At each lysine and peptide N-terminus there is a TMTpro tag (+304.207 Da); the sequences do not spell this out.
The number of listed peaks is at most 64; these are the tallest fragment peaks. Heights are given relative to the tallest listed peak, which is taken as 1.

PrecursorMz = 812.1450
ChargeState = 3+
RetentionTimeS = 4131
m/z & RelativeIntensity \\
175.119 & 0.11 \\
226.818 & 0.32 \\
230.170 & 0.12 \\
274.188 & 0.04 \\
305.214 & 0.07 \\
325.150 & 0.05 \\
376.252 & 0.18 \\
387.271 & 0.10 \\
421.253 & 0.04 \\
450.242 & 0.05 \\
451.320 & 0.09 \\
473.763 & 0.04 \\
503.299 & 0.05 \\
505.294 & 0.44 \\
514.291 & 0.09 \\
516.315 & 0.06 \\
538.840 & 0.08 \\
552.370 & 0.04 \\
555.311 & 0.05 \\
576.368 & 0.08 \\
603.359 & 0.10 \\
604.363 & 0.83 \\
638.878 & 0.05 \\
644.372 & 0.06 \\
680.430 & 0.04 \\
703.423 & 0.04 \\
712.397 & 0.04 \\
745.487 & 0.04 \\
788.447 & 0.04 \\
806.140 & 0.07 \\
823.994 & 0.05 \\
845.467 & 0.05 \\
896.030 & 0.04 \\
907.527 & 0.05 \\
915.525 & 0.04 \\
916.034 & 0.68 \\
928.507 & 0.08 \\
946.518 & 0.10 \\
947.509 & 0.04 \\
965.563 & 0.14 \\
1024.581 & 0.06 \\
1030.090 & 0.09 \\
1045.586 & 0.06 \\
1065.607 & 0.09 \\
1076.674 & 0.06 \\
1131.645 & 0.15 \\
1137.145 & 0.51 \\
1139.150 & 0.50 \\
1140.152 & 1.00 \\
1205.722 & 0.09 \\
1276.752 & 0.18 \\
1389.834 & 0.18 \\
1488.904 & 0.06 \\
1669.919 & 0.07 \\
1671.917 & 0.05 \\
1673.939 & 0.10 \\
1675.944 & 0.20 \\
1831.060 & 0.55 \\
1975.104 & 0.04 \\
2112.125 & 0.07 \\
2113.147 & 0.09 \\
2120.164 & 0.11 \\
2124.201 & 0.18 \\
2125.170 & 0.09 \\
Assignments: 175.12 -> y(1); 274.19 -> y(2); 387.27 -> y(3); 516.32 -> y(4); 644.37 -> y(5); 1076.67 -> y(6); 538.84 -> y(6)(2+); 1205.72 -> y(7); 603.36 -> y(7)(2+); 1276.75 -> y(8); 638.88 -> y(8)(2+); 1389.83 -> y(9); 1488.90 -> y(10); 823.99 -> y(12)(2+); 1831.06 -> y(14); 916.03 -> y(14)(2+); 965.56 -> y(15)(2+); 1030.09 -> y(16)(2+); 376.25 -> b(1); 505.29 -> b(2); 604.36 -> b(3); 788.45 -> b(5); 845.47 -> b(6); 946.52 -> b(7); 1045.59 -> b(8); 896.03 -> b(12)(2+); 1024.58 -> b(14)(2+); 907.53 -> y(14)-17(2+); 928.51 -> b(7)-18; 576.37 -> a(3); 806.14 -> p-18(3+); 555.31 -> internal-PSGTVL; 305.21 -> cleaved tag
Call: AEVPSGTVLAEKQELVR
Estimated confidence: 0.99
Molecular formula: C95[13C]14H186N24[15N]4O33; Calculated monoisotopic mass: 2433.4088 Da; Precursor mass error: +1.8 ppm; Share of listed intensity explained: 53%; Backbone bonds with an ion: 15 of 16; Observed mass: 2433.413 Da; Cleavage: one end was not made by the enzyme

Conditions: Proteolysis: trypsin. The instrument in this experiment was Orbitrap Fusion Lumos.